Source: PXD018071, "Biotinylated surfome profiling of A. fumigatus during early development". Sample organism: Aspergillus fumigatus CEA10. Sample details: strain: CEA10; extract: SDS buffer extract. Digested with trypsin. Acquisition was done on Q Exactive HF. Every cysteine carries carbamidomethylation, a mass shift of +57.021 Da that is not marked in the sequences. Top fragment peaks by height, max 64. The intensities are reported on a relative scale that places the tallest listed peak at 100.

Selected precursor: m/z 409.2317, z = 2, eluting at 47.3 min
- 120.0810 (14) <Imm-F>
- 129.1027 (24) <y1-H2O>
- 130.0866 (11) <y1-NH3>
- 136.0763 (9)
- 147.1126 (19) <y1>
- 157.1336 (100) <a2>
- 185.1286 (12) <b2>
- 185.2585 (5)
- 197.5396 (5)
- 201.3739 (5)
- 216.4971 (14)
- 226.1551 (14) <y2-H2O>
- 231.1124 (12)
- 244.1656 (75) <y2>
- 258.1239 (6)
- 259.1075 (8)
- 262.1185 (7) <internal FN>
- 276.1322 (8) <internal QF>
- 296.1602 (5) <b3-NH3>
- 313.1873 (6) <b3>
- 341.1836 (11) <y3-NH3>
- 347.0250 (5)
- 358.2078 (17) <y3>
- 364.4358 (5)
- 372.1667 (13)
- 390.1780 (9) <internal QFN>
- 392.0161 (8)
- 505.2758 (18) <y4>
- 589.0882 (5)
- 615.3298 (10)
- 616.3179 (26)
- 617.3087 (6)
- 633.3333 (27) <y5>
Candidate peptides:
#1 ALQFNPK (very high, 99%)
Calculated mass: 816.4494 Da; Error: -0.7 ppm; Intensity explained: 73%; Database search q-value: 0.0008; From protein: Protein transport protein sec31 (sec31, Q4X0M4); Taxon: Aspergillus fumigatus; Measured neutral mass: 816.449 Da; Order not shown by the fragments: A1-L2